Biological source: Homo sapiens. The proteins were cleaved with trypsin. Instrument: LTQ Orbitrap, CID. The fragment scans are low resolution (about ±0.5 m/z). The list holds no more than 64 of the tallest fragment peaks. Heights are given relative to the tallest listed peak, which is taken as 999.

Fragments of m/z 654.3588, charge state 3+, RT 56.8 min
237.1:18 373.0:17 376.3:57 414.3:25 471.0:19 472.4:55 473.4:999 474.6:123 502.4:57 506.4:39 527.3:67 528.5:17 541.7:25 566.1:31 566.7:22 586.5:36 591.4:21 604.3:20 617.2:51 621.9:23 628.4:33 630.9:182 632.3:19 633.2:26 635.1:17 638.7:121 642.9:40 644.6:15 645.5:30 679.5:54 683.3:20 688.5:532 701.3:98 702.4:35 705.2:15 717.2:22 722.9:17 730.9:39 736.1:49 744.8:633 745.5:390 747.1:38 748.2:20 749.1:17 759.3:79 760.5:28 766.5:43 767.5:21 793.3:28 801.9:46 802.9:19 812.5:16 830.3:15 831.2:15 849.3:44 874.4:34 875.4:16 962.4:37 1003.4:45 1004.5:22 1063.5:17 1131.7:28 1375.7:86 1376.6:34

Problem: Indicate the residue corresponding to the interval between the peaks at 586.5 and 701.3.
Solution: Subtraction gives 114.8, which matches the residue mass of aspartate (D) (115.0).

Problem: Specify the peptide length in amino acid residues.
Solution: 13 residues.

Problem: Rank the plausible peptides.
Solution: {"[TMT6plex]-AILTMDEQEDLPK[TMT6plex]": "secure"}

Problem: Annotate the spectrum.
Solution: y1 (376.3) | b2 (414.3) | y2 (473.4) | y2 13C (474.6) | b7(2+) (502.4) | b3 (527.3) | b3 13C (528.5) | y3 (586.5) | b9-H2O(2+) (621.9) | b4 (628.4) | b9(2+) (630.9) | b10-H2O(2+) (679.5) | b10(2+) (688.5) | y4 (701.3) | y4 13C (702.4) | b11(2+) (744.8) | b5 (759.3) | b5 13C (760.5) | b12(2+) (793.3) | b6 (874.4) | b6 13C (875.4) | b7 (1003.4) | b7 13C (1004.5) | b8 (1131.7) | b10 (1375.7) | b10 13C (1376.6)

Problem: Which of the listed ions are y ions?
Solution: y1, y2, y3 and y4.